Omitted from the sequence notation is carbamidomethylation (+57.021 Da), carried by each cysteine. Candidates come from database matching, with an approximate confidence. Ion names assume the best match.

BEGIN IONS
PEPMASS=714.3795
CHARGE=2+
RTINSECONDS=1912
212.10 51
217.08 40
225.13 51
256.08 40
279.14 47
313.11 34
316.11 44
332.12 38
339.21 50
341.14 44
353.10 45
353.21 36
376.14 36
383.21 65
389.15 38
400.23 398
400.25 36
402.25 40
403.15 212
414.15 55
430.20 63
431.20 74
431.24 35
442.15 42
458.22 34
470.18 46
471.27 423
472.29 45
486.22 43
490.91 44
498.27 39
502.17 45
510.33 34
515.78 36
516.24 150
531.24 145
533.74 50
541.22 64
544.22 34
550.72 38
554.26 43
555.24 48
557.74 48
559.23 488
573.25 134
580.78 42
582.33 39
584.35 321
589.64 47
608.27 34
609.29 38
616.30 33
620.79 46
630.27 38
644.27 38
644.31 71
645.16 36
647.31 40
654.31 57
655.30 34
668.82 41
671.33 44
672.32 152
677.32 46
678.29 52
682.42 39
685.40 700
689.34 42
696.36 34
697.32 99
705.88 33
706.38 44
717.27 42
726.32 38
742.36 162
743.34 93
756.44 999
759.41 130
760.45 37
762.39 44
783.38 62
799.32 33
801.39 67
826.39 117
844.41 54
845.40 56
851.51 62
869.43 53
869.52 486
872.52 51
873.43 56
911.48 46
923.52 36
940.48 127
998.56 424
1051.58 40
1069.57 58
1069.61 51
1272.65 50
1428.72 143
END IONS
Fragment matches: y7 756.44; y6 685.40; b6 559.23; y8 869.52; y9 998.56; y4 471.27; y3 400.23; y5 584.35; int SDAE 403.15; b7 672.32; a6 531.24; b9-H2O 826.39; y3-NH3 383.21; b6-H2O 541.22; y8-H2O 851.51; b7-H2O 654.31; b9 844.41; y10 1069.61; b4-H2O 341.14; int DAE 316.11; y10-H2O 1051.58
Leading candidate: GVSDAEIATLAPQR [99%]
Mods: none
Theoretical neutral mass: 1426.7416 Da
Mass error: +2.0 ppm
Intensity explained: 56%
Bond coverage: 8 of 13
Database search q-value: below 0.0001
Protein match: Glucose-6-phosphate isomerase (pgi, B8GY92)
Position in protein: 442-455
Organism: Caulobacter vibrioides
Measured neutral mass: 1426.744 Da

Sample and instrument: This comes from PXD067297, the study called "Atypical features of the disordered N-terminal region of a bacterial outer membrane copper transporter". Organism(s): Caulobacter vibrioides NA1000. Recorded for this sample: strain: NA1000; medium: PYE. Protein cleavage by trypsin. Acquisition instrument: timsTOF Pro.